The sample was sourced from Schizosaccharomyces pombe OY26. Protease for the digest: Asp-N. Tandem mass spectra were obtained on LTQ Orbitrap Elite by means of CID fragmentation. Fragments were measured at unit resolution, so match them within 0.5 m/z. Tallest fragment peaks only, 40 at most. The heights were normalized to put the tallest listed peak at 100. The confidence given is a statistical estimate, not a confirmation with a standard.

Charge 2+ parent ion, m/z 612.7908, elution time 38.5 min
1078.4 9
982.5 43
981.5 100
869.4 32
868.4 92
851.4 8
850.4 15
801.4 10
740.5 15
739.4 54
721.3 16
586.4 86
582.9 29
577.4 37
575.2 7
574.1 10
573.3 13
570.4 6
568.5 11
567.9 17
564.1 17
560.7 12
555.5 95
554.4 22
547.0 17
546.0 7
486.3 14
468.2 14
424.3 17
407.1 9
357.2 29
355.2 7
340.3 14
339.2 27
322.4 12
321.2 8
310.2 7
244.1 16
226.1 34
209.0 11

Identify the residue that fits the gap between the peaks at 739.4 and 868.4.
The observed gap, 129.0, agrees with the residue mass of glutamate (E), 129.0.

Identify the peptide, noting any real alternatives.
DKLEEGENYK
Confidence: 0.99
Lower-ranked matches: none close

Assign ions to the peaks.
  226.1 b2-H2O
  244.1 b2
  310.2 y2
  339.2 b3-H2O
  357.2 b3
  407.1 y3-NH3
  424.3 y3
  468.2 b4-H2O
  486.3 b4
  555.5 y9++
  721.3 y6-H2O
  739.4 y6
  740.5 y6 isotope
  801.4 b7
  850.4 y7-H2O
  851.4 y7-H2O isotope
  868.4 y7
  869.4 y7 isotope
  981.5 y8
  982.5 y8 isotope
  1078.4 b9

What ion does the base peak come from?
m/z 981.5 = y8; the last 8 residues (LEEGENYK), charge 1+.